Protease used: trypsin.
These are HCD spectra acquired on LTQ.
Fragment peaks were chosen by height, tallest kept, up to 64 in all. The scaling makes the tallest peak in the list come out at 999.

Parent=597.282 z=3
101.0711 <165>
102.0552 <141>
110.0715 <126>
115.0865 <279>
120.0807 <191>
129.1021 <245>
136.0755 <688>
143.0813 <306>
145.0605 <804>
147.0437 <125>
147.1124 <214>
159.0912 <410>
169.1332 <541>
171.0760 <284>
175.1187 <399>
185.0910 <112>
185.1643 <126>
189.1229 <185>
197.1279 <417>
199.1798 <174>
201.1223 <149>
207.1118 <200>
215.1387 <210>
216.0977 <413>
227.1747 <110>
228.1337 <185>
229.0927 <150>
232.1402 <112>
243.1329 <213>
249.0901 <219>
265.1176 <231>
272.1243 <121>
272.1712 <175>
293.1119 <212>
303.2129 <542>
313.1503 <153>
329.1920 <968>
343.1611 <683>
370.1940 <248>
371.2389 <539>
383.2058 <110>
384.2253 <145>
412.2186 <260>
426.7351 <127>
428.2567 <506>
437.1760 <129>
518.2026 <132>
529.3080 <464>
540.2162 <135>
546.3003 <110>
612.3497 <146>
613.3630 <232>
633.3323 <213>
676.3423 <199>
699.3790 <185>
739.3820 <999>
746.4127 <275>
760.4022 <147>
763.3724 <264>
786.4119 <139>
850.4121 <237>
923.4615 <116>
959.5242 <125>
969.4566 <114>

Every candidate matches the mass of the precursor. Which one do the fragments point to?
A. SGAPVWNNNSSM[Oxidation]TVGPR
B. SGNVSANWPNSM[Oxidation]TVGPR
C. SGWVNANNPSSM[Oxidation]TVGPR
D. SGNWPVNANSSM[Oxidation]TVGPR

It is A, SGAPVWNNNSSM[Oxidation]TVGPR. How many b and y ions does each candidate match? 12 for A, 8 for B, 9 for C and 9 for D.

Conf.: very high, 99%
Assignments:
y(1) +R	175.1187
y(2) +P	272.1712
y(3) +G	329.1920
y(4) +V	428.2567
y(5) +T	529.3080
y(6) +M[Oxidation]	676.3423
y(7) +S	763.3724
y(8) +S	850.4121
b(2) +SG	145.0605
b(3) +A	216.0977
b(4) +P	313.1503
b(5) +V	412.2186
y(6)-CH4SO	612.3497
y(7)-CH4SO	699.3790
y(8)-CH4SO	786.4119
a(5)	384.2253
internal PVW	383.2058
imm W	159.0912